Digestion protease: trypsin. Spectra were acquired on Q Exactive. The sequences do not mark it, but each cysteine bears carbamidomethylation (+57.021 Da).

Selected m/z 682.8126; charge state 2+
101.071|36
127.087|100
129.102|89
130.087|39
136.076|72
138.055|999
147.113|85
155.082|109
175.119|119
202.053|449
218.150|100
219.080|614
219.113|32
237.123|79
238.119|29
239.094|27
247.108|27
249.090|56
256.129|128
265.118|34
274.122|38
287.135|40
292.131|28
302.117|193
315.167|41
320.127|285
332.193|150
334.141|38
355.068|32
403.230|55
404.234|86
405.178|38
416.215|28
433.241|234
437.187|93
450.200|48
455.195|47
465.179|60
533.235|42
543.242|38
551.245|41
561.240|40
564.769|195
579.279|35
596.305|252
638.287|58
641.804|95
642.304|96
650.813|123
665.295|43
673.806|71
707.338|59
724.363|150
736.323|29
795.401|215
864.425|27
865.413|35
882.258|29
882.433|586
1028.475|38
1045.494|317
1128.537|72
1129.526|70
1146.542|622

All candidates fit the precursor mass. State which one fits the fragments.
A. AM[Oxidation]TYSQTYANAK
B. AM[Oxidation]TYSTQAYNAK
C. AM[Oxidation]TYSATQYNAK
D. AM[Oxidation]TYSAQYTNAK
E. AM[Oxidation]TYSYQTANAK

Choose D, AM[Oxidation]TYSAQYTNAK. Ion types: b and y; matched: 10 for A, 9 for B, 10 for C, 12 for D and 10 for E.

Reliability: secure, 99%
Labelled peaks: 147.11 (y1), 218.15 (y2), 332.19 (y3), 433.24 (y4), 596.31 (y5), 724.36 (y6), 795.40 (y7), 882.43 (y8), 1045.49 (y9), 1146.54 (y10), 219.08 (b2), 320.13 (b3), 129.10 (y1-H2O), 130.09 (y1-NH3), 315.17 (y3-NH3), 416.22 (y4-NH3), 579.28 (y5-NH3), 707.34 (y6-NH3), 864.43 (y8-H2O), 865.41 (y8-NH3), 1028.48 (y9-NH3), 1128.54 (y10-H2O), 1129.53 (y10-NH3), 564.77 (y10-H2O^2), 638.29 (y11-H2O^2), 155.08 (b2-CH4SO), 256.13 (b3-CH4SO), 302.12 (b3-H2O), 465.18 (b4-H2O), 292.13 (a3), 650.81 (parent-CH4SO^2), 673.81 (parent-H2O^2), 237.12 (TY-CO internal), 247.11 (TY-H2O internal), 249.09 (M[Oxidation]T internal), 265.12 (TY internal), 287.14 (SAQ internal), 450.20 (YSAQ internal), 101.07 (immonium Q), 136.08 (immonium Y)